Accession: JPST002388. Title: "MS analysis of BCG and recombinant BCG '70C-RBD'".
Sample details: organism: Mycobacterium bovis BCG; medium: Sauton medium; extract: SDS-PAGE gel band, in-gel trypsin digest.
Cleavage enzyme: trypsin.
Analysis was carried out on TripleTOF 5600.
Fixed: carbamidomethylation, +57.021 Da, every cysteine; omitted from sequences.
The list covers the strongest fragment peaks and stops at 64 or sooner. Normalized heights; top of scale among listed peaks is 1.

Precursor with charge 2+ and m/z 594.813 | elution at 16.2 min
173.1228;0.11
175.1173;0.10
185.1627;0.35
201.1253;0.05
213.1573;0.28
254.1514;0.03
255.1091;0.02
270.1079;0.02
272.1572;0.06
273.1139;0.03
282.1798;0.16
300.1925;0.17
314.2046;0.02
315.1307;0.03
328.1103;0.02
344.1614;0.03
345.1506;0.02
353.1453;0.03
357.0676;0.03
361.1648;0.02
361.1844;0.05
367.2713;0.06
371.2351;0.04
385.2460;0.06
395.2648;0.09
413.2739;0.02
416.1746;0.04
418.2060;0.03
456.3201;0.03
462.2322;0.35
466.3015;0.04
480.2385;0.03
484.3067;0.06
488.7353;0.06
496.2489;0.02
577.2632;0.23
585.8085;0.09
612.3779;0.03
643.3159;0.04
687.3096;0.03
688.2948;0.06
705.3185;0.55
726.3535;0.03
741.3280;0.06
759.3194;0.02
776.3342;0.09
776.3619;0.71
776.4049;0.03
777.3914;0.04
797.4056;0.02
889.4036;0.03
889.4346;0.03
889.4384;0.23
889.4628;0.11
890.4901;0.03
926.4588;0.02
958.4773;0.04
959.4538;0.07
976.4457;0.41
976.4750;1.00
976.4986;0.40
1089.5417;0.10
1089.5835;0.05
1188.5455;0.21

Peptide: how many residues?
A total of 11 residues.

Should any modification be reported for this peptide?
No, nothing to report.

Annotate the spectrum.
| m/z | ion |
|---|---|
| 175.1173 | y(1) |
| 185.1627 | a(2) |
| 201.1253 | int LS |
| 213.1573 | b(2) |
| 273.1139 | y(2)-NH3 |
| 282.1798 | b(3)-H2O |
| 300.1925 | b(3) |
| 315.1307 | int AQD |
| 344.1614 | y(3)-NH3 |
| 361.1844 | y(3) |
| 385.2460 | int LSLA |
| 395.2648 | b(4)-H2O |
| 413.2739 | b(4) |
| 456.3201 | a(5) |
| 462.2322 | y(4) |
| 466.3015 | b(5)-H2O |
| 484.3067 | b(5) |
| 488.7353 | y(9)++ |
| 577.2632 | y(5) |
| 585.8085 | parent-H2O++ |
| 612.3779 | b(6) |
| 687.3096 | y(6)-H2O |
| 688.2948 | y(6)-NH3 |
| 705.3185 | y(6) |
| 759.3194 | y(7)-NH3 |
| 776.3619 | y(7) |
| 889.4384 | y(8) |
| 958.4773 | y(9)-H2O |
| 959.4538 | y(9)-NH3 |
| 976.4750 | y(9) |
| 1089.5417 | y(10) |

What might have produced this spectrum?
VLSLAQDTADR, probability 0.99

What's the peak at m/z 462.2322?
m/z: 462.2322 | Ion: y(4) | Description: the last 4 residues (TADR), charge 1+